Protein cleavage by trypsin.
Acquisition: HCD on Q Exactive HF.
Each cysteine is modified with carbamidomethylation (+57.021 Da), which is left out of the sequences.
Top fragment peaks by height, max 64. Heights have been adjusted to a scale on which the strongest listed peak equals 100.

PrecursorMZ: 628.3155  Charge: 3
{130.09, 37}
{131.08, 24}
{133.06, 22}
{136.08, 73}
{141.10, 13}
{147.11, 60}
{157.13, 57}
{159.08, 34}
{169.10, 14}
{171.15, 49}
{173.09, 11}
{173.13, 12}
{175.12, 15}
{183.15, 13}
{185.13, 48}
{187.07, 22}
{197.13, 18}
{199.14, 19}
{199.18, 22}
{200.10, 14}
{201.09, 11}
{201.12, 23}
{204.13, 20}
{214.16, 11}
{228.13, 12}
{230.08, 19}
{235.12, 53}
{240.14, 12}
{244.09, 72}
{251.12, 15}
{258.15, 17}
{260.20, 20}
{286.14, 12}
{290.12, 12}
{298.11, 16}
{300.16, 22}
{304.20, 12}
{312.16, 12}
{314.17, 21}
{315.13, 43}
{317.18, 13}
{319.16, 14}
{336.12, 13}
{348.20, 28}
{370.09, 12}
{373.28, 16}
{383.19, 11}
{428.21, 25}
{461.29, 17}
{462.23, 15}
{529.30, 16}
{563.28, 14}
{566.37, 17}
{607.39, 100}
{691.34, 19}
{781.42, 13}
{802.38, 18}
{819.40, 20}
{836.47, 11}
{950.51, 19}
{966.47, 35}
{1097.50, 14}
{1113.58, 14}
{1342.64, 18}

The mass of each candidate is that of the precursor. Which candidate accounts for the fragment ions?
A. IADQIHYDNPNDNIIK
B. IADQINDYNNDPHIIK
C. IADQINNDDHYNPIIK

Best fit: B
b and y ions matched: 7 for A, 12 for B and 7 for C.

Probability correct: 0.99
Labelled peaks: 147.11 -> y1 +K, 260.20 -> y2 +I, 373.28 -> y3 +I, 607.39 -> y5 +PH, 304.20 -> y5 2+, 836.47 -> y7 +ND, 950.51 -> y8 +N, 1113.58 -> y9 +Y, 1342.64 -> y11 +ND, 185.13 -> b2 +IA, 300.16 -> b3 +D, 428.21 -> b4 +Q, 130.09 -> y1-NH3, 157.13 -> a2, 315.13 -> internal ADQ, 348.20 -> internal PHI, 461.29 -> internal PHII, 136.08 -> Y immonium